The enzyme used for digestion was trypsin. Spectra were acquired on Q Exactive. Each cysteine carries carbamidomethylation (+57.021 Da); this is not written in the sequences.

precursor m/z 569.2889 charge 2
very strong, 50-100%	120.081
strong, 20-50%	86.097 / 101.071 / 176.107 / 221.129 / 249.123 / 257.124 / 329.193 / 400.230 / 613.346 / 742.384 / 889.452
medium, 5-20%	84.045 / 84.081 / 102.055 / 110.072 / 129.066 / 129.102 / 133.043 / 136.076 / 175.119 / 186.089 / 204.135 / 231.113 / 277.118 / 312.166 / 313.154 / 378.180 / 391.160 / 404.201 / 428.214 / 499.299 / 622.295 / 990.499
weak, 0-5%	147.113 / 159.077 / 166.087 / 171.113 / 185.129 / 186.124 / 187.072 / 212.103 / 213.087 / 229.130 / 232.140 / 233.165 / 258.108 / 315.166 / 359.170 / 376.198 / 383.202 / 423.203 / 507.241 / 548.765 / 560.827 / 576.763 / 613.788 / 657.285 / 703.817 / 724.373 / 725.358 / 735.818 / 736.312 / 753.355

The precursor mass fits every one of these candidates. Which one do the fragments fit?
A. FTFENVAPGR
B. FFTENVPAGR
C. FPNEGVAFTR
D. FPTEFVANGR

The peptide is FTFENVAPGR (A). Matches (b and y ions) = 10 for A, 7 for B, 3 for C and 4 for D.

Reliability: 99%
Interpreted peaks: 84.045 -> E-H2O immonium, 102.055 -> E immonium, 120.081 -> F immonium, 171.113 -> int(VA), 175.119 -> y1, 221.129 -> a2, 231.113 -> b2-H2O, 232.140 -> y2, 249.123 -> b2, 277.118 -> int(FE), 312.166 -> y3-NH3, 329.193 -> y3, 378.180 -> b3-H2O, 383.202 -> y4-NH3, 391.160 -> int(FEN), 400.230 -> y4, 499.299 -> y5, 613.346 -> y6, 724.373 -> y7-H2O, 725.358 -> y7-NH3, 742.384 -> y7, 889.452 -> y8, 990.499 -> y9